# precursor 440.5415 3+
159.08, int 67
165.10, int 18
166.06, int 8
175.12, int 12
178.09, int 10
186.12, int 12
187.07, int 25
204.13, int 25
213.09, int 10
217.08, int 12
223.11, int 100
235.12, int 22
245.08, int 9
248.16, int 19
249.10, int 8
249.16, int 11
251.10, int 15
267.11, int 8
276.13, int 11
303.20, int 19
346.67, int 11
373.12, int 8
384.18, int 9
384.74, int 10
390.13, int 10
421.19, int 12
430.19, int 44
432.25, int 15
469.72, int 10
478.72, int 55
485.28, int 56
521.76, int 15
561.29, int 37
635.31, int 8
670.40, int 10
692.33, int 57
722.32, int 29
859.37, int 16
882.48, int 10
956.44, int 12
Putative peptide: SYIPHSEEETK
Assignment confidence: 99%
Calculated mass: 1318.6041 Da
Precursor mass error: -1.1 ppm
Explained intensity: 36%
Bond coverage: 5 of 10
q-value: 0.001
Protein: Probable glycine dehydrogenase (decarboxylating) subunit 1 (gcvPA, O67193)
Ion assignments: 223.11 = a2 | 248.16 = y2 | 251.10 = b2 | 421.19 = y7-H2O²⁺ | 430.19 = y7²⁺ | 469.72 = y8-H2O²⁺ | 478.72 = y8²⁺ | 722.32 = y6 | 859.37 = y7 | 956.44 = y8

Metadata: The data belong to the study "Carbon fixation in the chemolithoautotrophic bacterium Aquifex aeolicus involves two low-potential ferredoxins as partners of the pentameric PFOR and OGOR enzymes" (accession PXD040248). This one is from Aquifex aeolicus. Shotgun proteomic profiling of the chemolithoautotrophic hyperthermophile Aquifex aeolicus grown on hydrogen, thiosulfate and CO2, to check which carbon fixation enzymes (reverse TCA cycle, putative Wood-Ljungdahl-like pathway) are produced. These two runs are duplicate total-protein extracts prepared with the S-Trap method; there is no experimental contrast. Experimental condition: strain: VF5; material: cells; medium: SME mineral medium with thiosulfate under H2/CO2; time: late exponential phase; extract: total protein extract (5% SDS), S-Trap digestion. Proteins were digested with trypsin. Data were collected with HCD fragmentation on Q Exactive.